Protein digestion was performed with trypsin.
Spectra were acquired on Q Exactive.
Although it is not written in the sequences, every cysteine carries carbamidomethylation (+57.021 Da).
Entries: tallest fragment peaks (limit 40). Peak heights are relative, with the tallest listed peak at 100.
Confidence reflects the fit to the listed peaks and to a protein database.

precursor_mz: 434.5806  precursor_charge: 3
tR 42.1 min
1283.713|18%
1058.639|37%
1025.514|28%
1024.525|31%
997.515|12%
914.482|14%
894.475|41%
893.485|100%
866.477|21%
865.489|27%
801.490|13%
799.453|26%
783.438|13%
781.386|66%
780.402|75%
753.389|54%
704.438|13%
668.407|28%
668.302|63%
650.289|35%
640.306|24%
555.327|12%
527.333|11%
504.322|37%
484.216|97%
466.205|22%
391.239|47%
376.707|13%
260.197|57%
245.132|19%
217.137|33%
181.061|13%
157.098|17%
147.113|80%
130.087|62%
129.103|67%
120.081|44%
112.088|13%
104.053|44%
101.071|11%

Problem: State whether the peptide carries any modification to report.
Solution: No, nothing to report.

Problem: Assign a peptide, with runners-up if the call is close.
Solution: QDTRPSLIMLK, 99%

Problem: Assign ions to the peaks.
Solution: [(893.485, "b8-H2O"), (484.216, "b4-NH3"), (147.113, "y1"), (780.402, "b7-H2O"), (129.103, "y1-H2O"), (781.386, "b7-NH3"), (668.302, "b6-NH3"), (130.087, "y1-NH3"), (260.197, "y2"), (391.239, "y3"), (104.053, "imm. M"), (894.475, "b8-NH3"), (1058.639, "y9"), (504.322, "y4"), (217.137, "int. IM-CO"), (1024.525, "b9-H2O"), (1025.514, "b9-NH3"), (245.132, "int. IM"), (704.438, "y6"), (112.088, "imm. R-NH3"), (801.490, "y7"), (101.071, "a1")]

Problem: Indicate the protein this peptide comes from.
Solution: Transketolase (tkt, A0A0B7GWP7, Treponema phagedenis), residues 234 to 244.

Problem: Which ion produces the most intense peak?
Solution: m/z 893.485: b8-H2O, the first 8 residues (QDTRPSLI), charge 1+ after loss of water.

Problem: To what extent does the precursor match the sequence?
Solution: m/z calculated: 434.5797. Resulting error: +2.0 ppm.